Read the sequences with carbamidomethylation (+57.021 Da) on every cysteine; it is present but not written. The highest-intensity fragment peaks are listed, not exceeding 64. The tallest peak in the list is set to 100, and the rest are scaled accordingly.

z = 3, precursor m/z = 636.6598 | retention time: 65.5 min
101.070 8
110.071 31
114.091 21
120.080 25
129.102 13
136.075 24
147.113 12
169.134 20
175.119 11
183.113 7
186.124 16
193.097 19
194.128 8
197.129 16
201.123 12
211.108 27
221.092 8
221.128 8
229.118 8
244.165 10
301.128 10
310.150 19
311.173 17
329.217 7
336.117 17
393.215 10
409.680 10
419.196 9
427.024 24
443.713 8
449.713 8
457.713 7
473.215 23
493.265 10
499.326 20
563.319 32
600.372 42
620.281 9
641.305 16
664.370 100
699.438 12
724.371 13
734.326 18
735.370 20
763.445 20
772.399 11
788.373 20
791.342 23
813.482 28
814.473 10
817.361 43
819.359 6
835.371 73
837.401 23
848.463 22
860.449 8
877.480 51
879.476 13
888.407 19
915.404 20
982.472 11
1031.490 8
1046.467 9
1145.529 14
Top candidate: TAHYFNTPVNVTGLM[+15.9949]VK
How sure: 99%
Lower-ranked matches: nothing close
PTMs: oxidation on M15
Formula: C86H134N22O25S
Mass error: -1.9 ppm
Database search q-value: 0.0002
Taxon: Drosophila melanogaster
Neutral mass: 1906.958 Da
Order not fixed by the main ion series: T1-H3, P8-V9, G13-L14, M15-V16
Ions assigned:
147.113: y1+
393.215: y3+
563.319: y5+
664.370: y6+
763.445: y7+
877.480: y8+
310.150: b3+
473.215: b4+
620.281: b5+
734.326: b6+
835.371: b7+
1031.490: b9+
1145.529: b10+
129.102: y1-H2O+
329.217: y3-CH4SO+
499.326: y5-CH4SO+
600.372: y6-CH4SO+
699.438: y7-CH4SO+
813.482: y8-CH4SO+
860.449: y8-NH3+
817.361: b7-H2O+
409.680: b7-NH3++
915.404: b8-NH3+
457.713: b8-H2O++
169.134: int. PV-CO
183.113: int. VT-H2O
197.129: int. PV
201.123: int. VT
301.128: int. HY
311.173: int. PVN
419.196: int. TGLM[+15.9949]
110.071: immonium H
120.080: immonium F
136.075: immonium Y

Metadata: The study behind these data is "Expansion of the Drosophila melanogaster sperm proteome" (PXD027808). The sample was obtained from Drosophila melanogaster. The sample: strain: w1118; material: sperm from seminal vesicles; time: 7 days old; medium: cornmeal medium. For digestion, trypsin was used. Spectrometer: Q Exactive.